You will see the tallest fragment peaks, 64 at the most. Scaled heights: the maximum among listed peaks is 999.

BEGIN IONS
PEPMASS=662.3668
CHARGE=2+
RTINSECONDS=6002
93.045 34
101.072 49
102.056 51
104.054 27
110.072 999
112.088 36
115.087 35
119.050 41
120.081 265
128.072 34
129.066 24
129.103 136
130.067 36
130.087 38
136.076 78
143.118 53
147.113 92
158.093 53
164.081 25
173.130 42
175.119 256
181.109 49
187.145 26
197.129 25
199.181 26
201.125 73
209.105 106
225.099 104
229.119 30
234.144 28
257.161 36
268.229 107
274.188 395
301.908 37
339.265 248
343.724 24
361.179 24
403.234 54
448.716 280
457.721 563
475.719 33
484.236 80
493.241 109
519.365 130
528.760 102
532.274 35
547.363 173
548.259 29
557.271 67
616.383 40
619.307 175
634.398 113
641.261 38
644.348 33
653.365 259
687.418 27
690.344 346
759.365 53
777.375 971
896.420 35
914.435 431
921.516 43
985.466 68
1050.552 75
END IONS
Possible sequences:
- [+210.1984]-GAAHSASEEVR - probable
PTMs: myristoylation on the N-terminus | Precursor mass error: -0.3 ppm | Cleavages seen: 10 of 10 | Precursor neutral mass: 1322.719 Da | Order taken from the database: none
Explained peaks: 102.056 imm. E, 110.072 imm. H, 112.088 imm. R-NH3, 158.093 y1-NH3, 175.119 y1, 181.109 int. AH-CO, 201.125 int. EV-CO, 209.105 int. AH, 225.099 int. HS, 229.119 int. EV, 257.161 y2-NH3, 268.229 b1, 274.188 y2, 339.265 b2, 403.234 y3, 448.716 y8-H2O^2+, 457.721 y8^2+, 484.236 y9-H2O^2+, 493.241 y9^2+, 519.365 a4, 528.760 y10^2+, 532.274 y4, 547.363 b4, 616.383 b5-H2O, 619.307 y5, 634.398 b5, 653.365 parent-H2O^2+, 687.418 b6-H2O, 690.344 y6, 759.365 y7-H2O, 777.375 y7, 896.420 y8-H2O, 914.435 y8, 921.516 b8, 985.466 y9, 1050.552 b9

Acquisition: Source species: Homo sapiens. Sample conditions: treatment: vehicle (DMSO); time: 7 h; method: label-free. Proteolytic enzyme: trypsin. Fragmented by HCD.